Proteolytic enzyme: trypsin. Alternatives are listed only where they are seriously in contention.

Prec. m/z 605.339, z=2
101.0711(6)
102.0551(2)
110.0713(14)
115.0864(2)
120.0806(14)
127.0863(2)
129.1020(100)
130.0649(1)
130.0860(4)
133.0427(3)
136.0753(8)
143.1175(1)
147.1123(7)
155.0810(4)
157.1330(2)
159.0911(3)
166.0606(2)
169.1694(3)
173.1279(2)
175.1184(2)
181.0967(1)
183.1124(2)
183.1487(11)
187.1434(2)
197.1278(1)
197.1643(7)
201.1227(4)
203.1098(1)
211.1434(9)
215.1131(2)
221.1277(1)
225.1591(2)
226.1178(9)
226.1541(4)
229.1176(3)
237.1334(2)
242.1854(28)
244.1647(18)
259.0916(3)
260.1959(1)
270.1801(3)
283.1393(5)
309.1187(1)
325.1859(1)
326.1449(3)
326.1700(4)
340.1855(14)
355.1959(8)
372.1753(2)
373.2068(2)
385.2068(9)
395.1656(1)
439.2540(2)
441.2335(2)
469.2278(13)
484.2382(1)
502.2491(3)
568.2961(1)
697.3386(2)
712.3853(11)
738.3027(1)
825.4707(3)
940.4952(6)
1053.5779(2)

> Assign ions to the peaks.
147.1123: y1
244.1647: y2
373.2068: y3
502.2491: y4
712.3853: y6
825.4707: y7
940.4952: y8
1053.5779: y9
270.1801: b2
385.2068: b3
130.0860: y1-NH3
226.1541: y2-H2O
355.1959: y3-H2O
484.2382: y4-H2O
129.1020: a1
242.1854: a2
183.1487: LP-CO internal
201.1227: ID-CO internal
211.1434: LP internal
229.1176: ID internal
259.0916: EE internal
326.1700: DLP internal
340.1855: PIE internal
372.1753: IEE internal
439.2540: IDLP internal
469.2278: PIEE internal
102.0551: Imm-E

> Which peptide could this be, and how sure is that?
  [Carbamidomethyl]-VIDLPIEEPK (prob. 0.90)

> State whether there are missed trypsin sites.
No.

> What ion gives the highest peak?
The signal at m/z 129.1020 is annotated a1: the first residue (V), charge 1+, minus CO.